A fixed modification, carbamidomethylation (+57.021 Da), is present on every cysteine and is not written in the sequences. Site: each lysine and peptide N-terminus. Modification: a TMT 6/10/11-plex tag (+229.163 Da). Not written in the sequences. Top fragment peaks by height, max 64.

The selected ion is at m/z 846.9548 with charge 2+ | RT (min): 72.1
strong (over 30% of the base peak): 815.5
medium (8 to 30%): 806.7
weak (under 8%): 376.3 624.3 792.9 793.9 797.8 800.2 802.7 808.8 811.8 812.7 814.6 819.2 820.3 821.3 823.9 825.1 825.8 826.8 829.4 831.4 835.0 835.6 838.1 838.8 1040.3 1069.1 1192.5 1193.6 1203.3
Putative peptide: NM(+15.99)YSTNIFTK, toss-up, 60%
Assigned peaks:
  814.6 a5

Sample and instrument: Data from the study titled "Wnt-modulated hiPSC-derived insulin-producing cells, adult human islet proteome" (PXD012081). The specimen is from Homo sapiens. The sample: run type: fraction series; material: hiPSC-derived pancreatic endocrine cells and adult pancreatic islets (mixed in TMT pool); extract: basic pH reversed-phase peptide fraction. Proteins were subjected to digestion with trypsin. MS/MS on Orbitrap Fusion, fragmentation by CID. Expect fragment mass errors of up to 0.5 m/z.